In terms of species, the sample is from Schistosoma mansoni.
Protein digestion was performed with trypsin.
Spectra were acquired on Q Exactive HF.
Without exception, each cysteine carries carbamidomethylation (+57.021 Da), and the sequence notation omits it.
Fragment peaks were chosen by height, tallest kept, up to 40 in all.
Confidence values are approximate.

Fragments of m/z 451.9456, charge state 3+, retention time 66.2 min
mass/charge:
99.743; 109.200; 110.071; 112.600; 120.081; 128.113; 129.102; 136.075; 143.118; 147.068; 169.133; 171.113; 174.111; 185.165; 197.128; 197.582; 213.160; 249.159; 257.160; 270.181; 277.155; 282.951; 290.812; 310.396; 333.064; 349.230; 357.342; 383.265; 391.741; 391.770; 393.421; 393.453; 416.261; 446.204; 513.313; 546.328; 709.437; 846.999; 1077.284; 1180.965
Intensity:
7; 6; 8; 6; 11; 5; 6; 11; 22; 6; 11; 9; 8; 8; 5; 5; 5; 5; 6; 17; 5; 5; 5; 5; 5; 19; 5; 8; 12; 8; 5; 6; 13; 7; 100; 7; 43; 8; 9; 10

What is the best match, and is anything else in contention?
AVVIYVPVPQLR (99%)

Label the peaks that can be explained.
- y3 +QLR, 416.261
- y4 +P, 513.313
- y4(2+), 257.160
- y6 +PV, 709.437
- b2 +AV, 171.113
- b3 +V, 270.181
- b4 +I, 383.265
- b5 +Y, 546.328
- a2, 143.118
- int VP-28, 169.133
- int VI-28, 185.165
- int VP, 197.128
- int VI, 213.160
- int IY-28, 249.159
- int IY, 277.155
- imm Y, 136.075

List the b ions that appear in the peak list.
b2, b3, b4 and b5.

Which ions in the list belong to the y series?
y3, y4 and y6.